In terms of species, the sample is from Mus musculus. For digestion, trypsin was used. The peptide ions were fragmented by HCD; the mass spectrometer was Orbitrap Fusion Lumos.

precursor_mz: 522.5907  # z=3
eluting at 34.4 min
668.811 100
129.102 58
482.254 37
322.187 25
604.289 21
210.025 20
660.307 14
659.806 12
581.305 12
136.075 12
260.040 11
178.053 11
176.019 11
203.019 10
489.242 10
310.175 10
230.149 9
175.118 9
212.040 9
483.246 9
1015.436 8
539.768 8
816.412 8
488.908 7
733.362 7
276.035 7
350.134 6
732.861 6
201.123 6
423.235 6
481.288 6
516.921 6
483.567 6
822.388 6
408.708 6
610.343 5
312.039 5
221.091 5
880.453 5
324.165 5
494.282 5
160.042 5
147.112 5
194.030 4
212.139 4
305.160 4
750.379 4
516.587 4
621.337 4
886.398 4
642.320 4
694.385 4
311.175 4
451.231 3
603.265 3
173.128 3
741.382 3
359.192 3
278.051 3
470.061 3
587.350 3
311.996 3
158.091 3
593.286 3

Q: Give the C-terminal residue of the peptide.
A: Arginine, written R.

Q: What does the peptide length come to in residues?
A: 13 residues in total.

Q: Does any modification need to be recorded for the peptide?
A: No reportable modification.

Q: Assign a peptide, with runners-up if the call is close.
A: TKEEDGREAVEFR
Confidence: 99%

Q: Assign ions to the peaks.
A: y1-NH3 158.091, y1 175.118, b2-H2O 212.139, b2 230.149, y2-NH3 305.160, y5++ 311.175, y2 322.187, b3 359.192, y3 451.231, y8++ 482.254, y12+++ 488.908, y12+++ isotope 489.242, p-H2O+++ 516.587, p-NH3+++ 516.921, y9++ 539.768, b5 603.265, y10++ 604.289, y5 621.337, y11-H2O++ 659.806, y11-H2O++ isotope 660.307, y11++ 668.811, y12++ 732.861, y12++ isotope 733.362, y6 750.379